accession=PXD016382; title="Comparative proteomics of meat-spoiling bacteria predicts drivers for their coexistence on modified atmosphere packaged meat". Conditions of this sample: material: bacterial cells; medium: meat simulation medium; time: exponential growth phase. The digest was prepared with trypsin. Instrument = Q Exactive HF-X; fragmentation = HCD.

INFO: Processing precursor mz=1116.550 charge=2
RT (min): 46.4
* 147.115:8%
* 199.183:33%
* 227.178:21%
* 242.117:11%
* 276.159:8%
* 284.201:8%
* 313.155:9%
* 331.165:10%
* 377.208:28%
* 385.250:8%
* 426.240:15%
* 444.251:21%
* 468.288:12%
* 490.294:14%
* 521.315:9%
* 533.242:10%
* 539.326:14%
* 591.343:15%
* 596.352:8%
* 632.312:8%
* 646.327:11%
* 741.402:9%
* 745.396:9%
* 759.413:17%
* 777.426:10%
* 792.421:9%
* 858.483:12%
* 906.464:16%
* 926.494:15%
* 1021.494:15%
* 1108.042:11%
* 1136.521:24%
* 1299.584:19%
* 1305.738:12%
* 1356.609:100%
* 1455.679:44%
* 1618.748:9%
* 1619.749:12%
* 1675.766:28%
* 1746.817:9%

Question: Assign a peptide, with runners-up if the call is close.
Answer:
1) LIGTTAGYVGYDDNSNTLTEK [firm]

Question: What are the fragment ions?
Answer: 147.115 [y1 +K] | 276.159 [y2 +E] | 377.208 [y3 +T] | 490.294 [y4 +L] | 591.343 [y5 +T] | 792.421 [y7 +SN] | 906.464 [y8 +N] | 1021.494 [y9 +D] | 1136.521 [y10 +D] | 1299.584 [y11 +Y] | 1356.609 [y12 +G] | 1455.679 [y13 +V] | 1618.748 [y14 +Y] | 1675.766 [y15 +G] | 1746.817 [y16 +A] | 227.178 [b2 +LI] | 284.201 [b3 +G] | 385.250 [b4 +T] | 777.426 [b8] | 468.288 [b5-H2O] | 539.326 [b6-H2O] | 596.352 [b7-H2O] | 759.413 [b8-H2O] | 858.483 [b9-H2O] | 199.183 [a2] | 1108.042 [precursor-NH3^2+] | 331.165 [internal GTTA] | 1619.749 [y14 13C]

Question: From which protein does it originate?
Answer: ATP-dependent Clp protease ATP-binding subunit (KII88_08540, A0AB35G192, Leuconostoc gelidum), residues 504 to 524 (other genes whose proteins hold it: 2).

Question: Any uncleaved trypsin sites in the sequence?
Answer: Zero missed sites.

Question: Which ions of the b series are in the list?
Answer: b2, b3, b4 and b8.